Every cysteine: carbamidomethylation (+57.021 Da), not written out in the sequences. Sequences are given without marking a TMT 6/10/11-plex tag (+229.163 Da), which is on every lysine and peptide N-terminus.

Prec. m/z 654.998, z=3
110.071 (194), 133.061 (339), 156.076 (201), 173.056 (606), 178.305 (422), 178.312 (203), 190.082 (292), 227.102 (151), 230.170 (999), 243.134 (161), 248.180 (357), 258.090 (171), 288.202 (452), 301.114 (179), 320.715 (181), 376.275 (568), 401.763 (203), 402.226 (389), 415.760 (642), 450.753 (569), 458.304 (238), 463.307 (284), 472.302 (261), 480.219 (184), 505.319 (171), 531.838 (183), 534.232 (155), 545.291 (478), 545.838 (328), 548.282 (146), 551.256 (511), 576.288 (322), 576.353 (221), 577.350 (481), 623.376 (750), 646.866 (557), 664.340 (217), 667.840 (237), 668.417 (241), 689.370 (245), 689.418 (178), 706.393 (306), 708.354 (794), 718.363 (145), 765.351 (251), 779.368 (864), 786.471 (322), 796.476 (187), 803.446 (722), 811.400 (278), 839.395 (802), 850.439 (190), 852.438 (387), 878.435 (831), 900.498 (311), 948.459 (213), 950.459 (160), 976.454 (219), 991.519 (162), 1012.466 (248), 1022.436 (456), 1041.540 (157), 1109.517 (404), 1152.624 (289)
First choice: WEYMHSPPENSK
Confidence: secure
Formula: C83[13C]8H133N19[15N]2O25S
Calculated monoisotopic mass: 1961.9711 Da
Bond coverage: 10 of 11
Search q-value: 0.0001
From protein: Oxygen-dependent coproporphyrinogen-III oxidase, mitochondrial (Cpox, P36552)
Taxon: Mus musculus
Fragment ions: intact tag 230.170 | b4 839.395 | b3 708.354 | y5 803.446 | y6++ 450.753 | y1 376.275 | y3 577.350 | b2 545.291 | y5++ 402.226 | y6 900.498 | y4 706.393 | y2 463.307 | a4 811.400 | y4-NH3 689.370 | b5 976.454 | a5 948.459 | H immonium 110.071

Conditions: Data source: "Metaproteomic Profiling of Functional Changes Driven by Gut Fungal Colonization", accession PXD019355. Source species: Mus musculus. Recorded for this sample: material: jejunal tissue. Proteolysis: trypsin. The instrument in this experiment was Orbitrap Fusion Lumos; ions were fragmented by HCD.